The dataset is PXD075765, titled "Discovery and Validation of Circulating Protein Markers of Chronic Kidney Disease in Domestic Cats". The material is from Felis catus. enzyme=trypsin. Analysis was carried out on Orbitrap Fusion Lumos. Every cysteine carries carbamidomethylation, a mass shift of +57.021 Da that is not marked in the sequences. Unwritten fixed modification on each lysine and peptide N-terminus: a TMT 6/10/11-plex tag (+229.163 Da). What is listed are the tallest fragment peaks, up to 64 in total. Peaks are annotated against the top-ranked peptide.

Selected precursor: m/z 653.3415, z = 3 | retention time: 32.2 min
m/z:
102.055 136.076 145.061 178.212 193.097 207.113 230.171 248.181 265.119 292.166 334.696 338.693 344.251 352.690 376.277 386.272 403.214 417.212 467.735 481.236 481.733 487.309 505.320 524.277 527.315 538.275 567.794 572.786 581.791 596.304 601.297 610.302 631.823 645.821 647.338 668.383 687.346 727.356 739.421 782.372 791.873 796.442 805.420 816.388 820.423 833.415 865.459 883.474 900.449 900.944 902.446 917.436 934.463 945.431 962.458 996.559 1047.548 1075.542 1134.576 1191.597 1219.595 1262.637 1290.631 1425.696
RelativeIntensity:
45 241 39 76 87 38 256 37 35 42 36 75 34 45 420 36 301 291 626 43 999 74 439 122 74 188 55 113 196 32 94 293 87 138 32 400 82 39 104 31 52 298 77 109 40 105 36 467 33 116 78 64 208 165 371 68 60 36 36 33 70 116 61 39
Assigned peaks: y1 +K (376.277); y2 +E (505.320); y3 +Y (668.383); y3^2 (334.696); y4 +A (739.421); y5 +G (796.442); y6 +S (883.474); y7 +I (996.559); b1 +R (386.272); b4^2 +GTC (352.690); b5 +E (833.415); b5^2 (417.212); b6 +E (962.458); b6^2 (481.733); b7 +I (1075.542); b7^2 (538.275); b8^2 +S (581.791); b9 +G (1219.595); b9^2 (610.302); b10 +A (1290.631); b10^2 (645.821); b11^2 +Y (727.356); b12^2 +E (791.873); y2-H2O (487.309); y6-H2O (865.459); b3-NH3 (527.315); b4-NH3 (687.346); b5-NH3 (816.388); b6-NH3 (945.431); b8-H2O^2 (572.786); b9-H2O^2 (601.297); a5 (805.420); a6 (934.463); a7 (1047.548); a9 (1191.597); a10 (1262.637); precursor-H2O^3 (647.338); int(SG) (145.061); E immonium (102.055); Y immonium (136.076); tag ion (230.171)
Suggested sequence: RGTCEEISGAYEK
How sure: 99%
Mods: only the fixed ones | Theoretical neutral mass: 1956.9981 Da | Error: +2.3 ppm | Protein: Protein AMBP (AMBP, E1CJT2) | Location: 88-100 | Neutral mass: 1957.003 Da